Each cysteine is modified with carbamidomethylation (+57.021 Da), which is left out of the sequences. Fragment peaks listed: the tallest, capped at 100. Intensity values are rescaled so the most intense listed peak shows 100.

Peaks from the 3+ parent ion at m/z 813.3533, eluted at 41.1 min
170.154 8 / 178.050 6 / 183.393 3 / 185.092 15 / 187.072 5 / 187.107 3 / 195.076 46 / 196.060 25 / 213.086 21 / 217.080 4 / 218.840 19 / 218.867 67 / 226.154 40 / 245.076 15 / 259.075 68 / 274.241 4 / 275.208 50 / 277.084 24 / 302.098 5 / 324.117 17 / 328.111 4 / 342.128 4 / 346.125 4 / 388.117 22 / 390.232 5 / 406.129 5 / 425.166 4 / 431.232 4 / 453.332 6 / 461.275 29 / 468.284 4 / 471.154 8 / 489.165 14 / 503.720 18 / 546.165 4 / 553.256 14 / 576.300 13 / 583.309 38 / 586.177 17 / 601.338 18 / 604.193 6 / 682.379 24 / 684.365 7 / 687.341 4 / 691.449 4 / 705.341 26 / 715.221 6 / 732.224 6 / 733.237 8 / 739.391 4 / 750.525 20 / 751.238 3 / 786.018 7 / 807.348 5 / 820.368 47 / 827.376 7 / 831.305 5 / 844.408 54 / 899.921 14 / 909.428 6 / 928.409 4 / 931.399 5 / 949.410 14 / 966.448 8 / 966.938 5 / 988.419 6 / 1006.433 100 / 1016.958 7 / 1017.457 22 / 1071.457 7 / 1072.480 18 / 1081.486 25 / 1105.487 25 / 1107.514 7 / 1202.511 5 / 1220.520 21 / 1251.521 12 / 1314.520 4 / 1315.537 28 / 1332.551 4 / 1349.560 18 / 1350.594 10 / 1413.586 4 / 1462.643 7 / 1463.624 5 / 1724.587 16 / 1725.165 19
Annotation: 187.072 = GE internal; 187.107 = y3-NH3 2+; 213.086 = b2-CH4SO; 217.080 = TD internal; 226.154 = PK internal; 245.076 = DE internal; 259.075 = b2-H2O; 275.208 = y2; 277.084 = b2; 302.098 = GED internal; 328.111 = ETD-H2O internal; 342.128 = b3-CH4SO; 346.125 = ETD internal; 388.117 = b3-H2O; 390.232 = y3; 406.129 = b3; 461.275 = y4; 468.284 = EPKI internal; 489.165 = b4-H2O; 503.720 = y9 2+; 553.256 = y10 2+; 576.300 = y5; 583.309 = PKIED internal; 604.193 = b5-H2O; 682.379 = PKIEDV internal; 687.341 = y6-H2O; 705.341 = y6; 733.237 = b6-H2O; 751.238 = b6; 807.348 = precursor-H2O 3+; 820.368 = y7; 844.408 = y15 2+; 899.921 = y16-H2O 2+; 931.399 = y8-H2O; 949.410 = y8; 966.448 = y17 2+; 988.419 = y9-H2O; 1006.433 = y9; 1016.958 = y18 2+; 1071.457 = b9-H2O; 1072.480 = y19-H2O 2+; 1081.486 = y19 2+; 1105.487 = y10; 1202.511 = y11-H2O; 1220.520 = y11; 1315.537 = b11-H2O; 1332.551 = y12-NH3; 1349.560 = y12; 1462.643 = y13
Top hit: EM[+15.9949]ETDEPKIEDVGEDEDADKK (99%)
Molecular formula: C98H156N24O46S
Precursor mass error: +2.2 ppm
Explained intensity: 66%
Bonds covered: 16 of 20
From protein: Heat shock protein 83 (Hsp83, P02828)
Residues: 235-255
Protein's organism: Drosophila melanogaster
Residues whose order the peaks leave open: E1-M2, D5-E6, P7-K8

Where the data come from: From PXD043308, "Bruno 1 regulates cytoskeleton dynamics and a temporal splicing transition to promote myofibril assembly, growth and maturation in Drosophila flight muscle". The sample was taken from Drosophila melanogaster. Sample conditions: material: flight muscle. The protease used was trypsin. The fragmentation method was HCD, and the measurements were made on Q Exactive HF.